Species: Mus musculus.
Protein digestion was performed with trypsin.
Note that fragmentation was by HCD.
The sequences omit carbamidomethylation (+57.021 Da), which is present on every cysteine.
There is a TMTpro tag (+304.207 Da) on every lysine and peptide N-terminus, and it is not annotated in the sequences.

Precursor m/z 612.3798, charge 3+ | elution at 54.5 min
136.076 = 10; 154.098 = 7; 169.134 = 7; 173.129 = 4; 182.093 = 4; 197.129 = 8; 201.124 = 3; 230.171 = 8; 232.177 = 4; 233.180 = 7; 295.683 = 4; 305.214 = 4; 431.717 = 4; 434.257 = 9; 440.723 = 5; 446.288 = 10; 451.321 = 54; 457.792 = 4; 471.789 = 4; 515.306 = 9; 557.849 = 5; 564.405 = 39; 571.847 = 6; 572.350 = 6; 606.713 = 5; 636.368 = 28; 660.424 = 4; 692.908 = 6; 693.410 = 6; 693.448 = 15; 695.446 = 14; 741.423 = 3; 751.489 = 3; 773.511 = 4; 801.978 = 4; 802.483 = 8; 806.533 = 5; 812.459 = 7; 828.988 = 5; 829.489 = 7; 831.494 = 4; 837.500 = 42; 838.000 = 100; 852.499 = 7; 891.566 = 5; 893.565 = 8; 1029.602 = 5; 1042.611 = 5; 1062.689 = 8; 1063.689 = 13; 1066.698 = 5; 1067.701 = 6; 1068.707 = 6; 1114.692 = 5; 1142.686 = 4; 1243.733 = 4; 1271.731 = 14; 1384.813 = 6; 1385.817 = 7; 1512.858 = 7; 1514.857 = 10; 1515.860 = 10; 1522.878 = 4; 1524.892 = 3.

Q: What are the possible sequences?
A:
* ERPAAISIEIK, probability 0.99

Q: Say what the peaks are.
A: {"y1 +K": 451.321, "y2 +I": 564.405, "y3 +E": 693.448, "y4 +I": 806.533, "y5 +S": 893.565, "b1 +E": 434.257, "b2^2 +R": 295.683, "b5 +PAA": 829.489, "b6^2 +I": 471.789, "b7 +S": 1029.602, "b7^2": 515.306, "b8 +I": 1142.686, "b8^2": 571.847, "b9 +E": 1271.731, "b9^2": 636.368, "b10 +I": 1384.813, "b10^2": 692.908, "b2-H2O": 572.350, "b4-NH3": 741.423, "b5-NH3": 812.459, "a8": 1114.692, "a9": 1243.733, "tag ion": 305.214, "b10^2 iso1": 693.410, "b10 iso1": 1385.817}